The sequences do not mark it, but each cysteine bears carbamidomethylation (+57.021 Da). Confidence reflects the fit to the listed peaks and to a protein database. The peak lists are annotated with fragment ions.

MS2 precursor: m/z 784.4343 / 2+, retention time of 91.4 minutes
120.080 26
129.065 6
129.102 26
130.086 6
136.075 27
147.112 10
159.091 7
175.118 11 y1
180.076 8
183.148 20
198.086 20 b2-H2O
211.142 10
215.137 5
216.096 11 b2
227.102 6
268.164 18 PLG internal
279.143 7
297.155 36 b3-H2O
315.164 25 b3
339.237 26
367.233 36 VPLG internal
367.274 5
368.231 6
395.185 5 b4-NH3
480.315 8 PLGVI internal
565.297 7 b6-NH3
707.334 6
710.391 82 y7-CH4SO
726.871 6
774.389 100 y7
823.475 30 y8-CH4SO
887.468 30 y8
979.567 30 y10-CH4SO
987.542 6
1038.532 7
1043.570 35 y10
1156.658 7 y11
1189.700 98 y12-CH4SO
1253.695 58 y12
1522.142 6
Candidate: QSVPLGVIPLGAM[Oxidation]NR
Assignment confidence: confident
PTMs: oxidation on M13; Chemical formula: C68H118N20O20S; Calculated mass: 1566.8552 Da; Mass error: -0.7 ppm; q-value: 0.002; Protein match: Acylglycerol kinase, mitochondrial (MEDL_42072, A0A8S3TDP1); Observed mass: 1566.854 Da

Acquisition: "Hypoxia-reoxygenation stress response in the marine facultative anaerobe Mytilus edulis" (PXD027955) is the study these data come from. Derived from Mytilus edulis. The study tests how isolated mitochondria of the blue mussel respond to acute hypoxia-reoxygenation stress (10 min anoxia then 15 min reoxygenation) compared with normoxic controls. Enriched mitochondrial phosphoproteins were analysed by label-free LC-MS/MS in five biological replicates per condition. Conditions of this sample: material: digestive gland mitochondria; extract: phosphoprotein enrichment; treatment: normoxic control. Digestion was done with trypsin. Mass spectrometer: Q Exactive.